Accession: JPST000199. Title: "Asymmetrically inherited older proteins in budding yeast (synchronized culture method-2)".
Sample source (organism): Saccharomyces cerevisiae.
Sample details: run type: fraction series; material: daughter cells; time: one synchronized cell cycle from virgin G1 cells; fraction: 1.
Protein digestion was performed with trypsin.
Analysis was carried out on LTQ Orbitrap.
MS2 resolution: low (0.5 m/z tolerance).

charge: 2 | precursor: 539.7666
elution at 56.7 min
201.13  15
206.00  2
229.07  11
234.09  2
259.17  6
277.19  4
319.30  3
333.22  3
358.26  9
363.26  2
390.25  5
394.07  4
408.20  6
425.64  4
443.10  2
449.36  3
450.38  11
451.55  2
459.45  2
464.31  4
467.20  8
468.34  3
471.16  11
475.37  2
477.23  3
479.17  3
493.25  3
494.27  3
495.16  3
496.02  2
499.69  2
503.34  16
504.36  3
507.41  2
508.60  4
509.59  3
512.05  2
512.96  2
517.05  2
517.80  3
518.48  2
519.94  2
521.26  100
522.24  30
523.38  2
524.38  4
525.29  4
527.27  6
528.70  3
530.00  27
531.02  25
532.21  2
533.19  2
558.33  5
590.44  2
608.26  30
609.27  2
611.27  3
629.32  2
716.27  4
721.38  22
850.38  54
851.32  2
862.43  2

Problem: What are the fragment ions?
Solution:
- y3, 363.26
- y4, 450.38
- y5, 521.26
- y6, 608.26
- y7, 721.38
- y8, 850.38
- b2, 229.07
- b3, 358.26
- b4, 471.16
- b5, 558.33
- b6, 629.32
- b7, 716.27
- y5-H2O, 503.34
- b6-H2O, 611.27
- a2, 201.13
- y4 isotope, 451.55
- y5-H2O isotope, 504.36
- y5 isotope, 522.24
- y6 isotope, 609.27
- y8 isotope, 851.32

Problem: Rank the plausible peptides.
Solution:
* DIEISASESK (99%)

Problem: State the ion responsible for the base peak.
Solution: What appears at m/z 521.26 is y5, namely the last 5 residues (ASESK), charge 1+.

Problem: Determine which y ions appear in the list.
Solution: y3, y4, y5, y6, y7 and y8.